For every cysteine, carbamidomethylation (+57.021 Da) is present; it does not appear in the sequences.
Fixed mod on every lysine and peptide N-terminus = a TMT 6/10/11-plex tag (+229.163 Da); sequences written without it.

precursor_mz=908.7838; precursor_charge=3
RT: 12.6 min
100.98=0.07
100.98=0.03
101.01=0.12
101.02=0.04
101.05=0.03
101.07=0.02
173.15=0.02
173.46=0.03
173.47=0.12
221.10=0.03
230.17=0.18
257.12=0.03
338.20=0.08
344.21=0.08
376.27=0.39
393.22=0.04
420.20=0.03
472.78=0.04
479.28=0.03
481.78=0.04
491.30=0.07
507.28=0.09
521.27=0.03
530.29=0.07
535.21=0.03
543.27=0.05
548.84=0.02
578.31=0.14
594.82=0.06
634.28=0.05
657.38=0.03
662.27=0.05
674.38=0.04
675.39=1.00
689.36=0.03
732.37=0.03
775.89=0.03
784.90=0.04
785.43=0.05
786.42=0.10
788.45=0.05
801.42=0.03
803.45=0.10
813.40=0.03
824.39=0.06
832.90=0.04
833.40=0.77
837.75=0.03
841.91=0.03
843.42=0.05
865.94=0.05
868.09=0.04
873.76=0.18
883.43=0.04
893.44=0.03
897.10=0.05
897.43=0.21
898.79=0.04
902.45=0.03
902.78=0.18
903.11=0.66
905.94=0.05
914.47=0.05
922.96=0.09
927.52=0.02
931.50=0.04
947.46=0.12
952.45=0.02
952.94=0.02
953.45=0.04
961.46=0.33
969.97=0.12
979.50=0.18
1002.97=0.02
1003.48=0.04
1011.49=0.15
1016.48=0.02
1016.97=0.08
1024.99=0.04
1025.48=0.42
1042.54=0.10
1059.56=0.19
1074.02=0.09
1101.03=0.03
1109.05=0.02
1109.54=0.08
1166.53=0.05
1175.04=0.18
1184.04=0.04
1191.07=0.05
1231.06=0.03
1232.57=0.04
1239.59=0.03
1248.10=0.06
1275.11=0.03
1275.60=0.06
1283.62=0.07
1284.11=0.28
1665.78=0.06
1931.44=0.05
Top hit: NYAPIRDETSSSDQQQPSDK, 0.99
Modified residues: only the fixed ones
Chemical formula: C108[13C]8H184N30[15N]2O43
Precursor error: -4.0 ppm
Intensity explained: 64%
Cleavages seen: 15 of 19
Organism: Chaetomium thermophilum
Precursor neutral mass: 2723.330 Da
Residues whose order the peaks leave open: P4-I5, T9-S11, S12-D13
Matched peaks: {"376.27": "y1", "491.30": "y2", "675.39": "y4", "338.20": "y4++", "803.45": "y5", "931.50": "y6", "1109.54": "y18++", "1191.07": "y19++", "344.21": "b1", "507.28": "b2", "578.31": "b3", "788.45": "b5", "472.78": "b6++", "530.29": "b7++", "594.82": "b8++", "732.37": "b11++", "1665.78": "b13", "833.40": "b13++", "897.43": "b14++", "961.46": "b15++", "1025.48": "b16++", "1074.02": "b17++", "1175.04": "b19++", "657.38": "y4-H2O", "785.43": "y5-H2O", "786.42": "y5-NH3", "393.22": "y5-H2O++", "914.47": "y6-NH3", "1101.03": "y18-NH3++", "927.52": "b6-NH3", "824.39": "b13-H2O++", "952.45": "b15-H2O++", "952.94": "b15-NH3++", "1016.48": "b16-H2O++", "1016.97": "b16-NH3++", "1166.53": "b19-NH3++", "479.28": "a2", "902.78": "prec-H2O+++", "903.11": "prec-NH3+++", "257.12": "internal QQ", "101.07": "imm(Q)", "230.17": "intact tag"}

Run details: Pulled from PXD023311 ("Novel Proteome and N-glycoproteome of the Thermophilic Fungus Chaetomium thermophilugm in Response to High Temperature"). Sample: Thermochaetoides thermophila. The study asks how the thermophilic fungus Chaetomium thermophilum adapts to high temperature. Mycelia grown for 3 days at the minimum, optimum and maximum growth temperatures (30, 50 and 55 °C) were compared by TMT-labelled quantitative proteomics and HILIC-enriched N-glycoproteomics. Recorded for this sample: strain: CGMCC 3.17990; material: mycelium; medium: CCM medium; time: 3 days growth; temperature: 30, 50 and 55 °C mixed in one TMT set; fraction: 5. Cleavage enzyme: trypsin. Measured on Q Exactive Plus (HCD).